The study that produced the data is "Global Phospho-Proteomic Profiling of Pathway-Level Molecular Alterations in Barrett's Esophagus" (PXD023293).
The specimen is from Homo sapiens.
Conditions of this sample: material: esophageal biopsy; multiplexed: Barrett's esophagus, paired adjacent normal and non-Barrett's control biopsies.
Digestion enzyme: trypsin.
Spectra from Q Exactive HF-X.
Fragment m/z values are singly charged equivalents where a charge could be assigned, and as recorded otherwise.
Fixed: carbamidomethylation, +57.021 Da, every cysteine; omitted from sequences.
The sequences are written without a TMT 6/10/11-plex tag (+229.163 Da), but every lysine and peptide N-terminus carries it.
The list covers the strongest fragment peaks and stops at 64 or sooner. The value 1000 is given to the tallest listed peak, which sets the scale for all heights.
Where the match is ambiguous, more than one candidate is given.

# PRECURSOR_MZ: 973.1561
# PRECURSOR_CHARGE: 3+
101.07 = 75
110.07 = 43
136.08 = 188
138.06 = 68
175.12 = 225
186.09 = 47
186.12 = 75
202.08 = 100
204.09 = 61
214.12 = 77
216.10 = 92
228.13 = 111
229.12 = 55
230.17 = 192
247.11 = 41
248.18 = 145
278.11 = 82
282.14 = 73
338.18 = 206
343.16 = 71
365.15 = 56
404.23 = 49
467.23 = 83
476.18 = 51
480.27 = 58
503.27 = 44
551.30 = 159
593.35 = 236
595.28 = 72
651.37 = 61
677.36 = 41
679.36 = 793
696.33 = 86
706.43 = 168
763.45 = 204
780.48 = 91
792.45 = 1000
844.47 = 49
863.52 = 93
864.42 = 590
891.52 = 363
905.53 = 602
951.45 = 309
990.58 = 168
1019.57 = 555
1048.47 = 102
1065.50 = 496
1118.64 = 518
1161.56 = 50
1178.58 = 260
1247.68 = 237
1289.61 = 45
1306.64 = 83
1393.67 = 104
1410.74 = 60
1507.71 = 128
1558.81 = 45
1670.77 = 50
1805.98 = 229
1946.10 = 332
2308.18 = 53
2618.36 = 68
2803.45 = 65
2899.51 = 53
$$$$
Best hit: SSFQLLNVEYNSQLNSPATQEYR, very high, 99%
Molecular formula: C125[13C]4H198N33[15N]O43 | Calculated monoisotopic mass: 2916.4457 Da | Share of listed intensity explained: 74% | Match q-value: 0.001 | Source protein: Transmembrane protease serine 11D (TMPRSS11D, O60235) | Location: 52-74 | Order not shown by the fragments: S1-S2, P17-A18
Ion assignments: imm Q 101.07; imm Y 136.08; y1+ 175.12; int NV-CO 186.12; int NS 202.08; int NV 214.12; int SQ 216.10; int LN 228.13; int VE 229.12; whole tag 230.17; int YN 278.11; y2+ 338.18; int NVE 343.16; int YNS 365.15; b2+ 404.23; y3+ 467.23; b3+ 551.30; y4+ 595.28; a4+ 651.37; b4+ 679.36; y5+ 696.33; b5+ 792.45; y7+ 864.42; b6+ 905.53; y8+ 951.45; b7+ 1019.57; y9-NH3+ 1048.47; y9+ 1065.50; b8+ 1118.64; y10-NH3+ 1161.56; y10+ 1178.58; b9+ 1247.68; y11-NH3+ 1289.61; y11+ 1306.64; y12+ 1393.67; b10+ 1410.74; y13+ 1507.71; y14+ 1670.77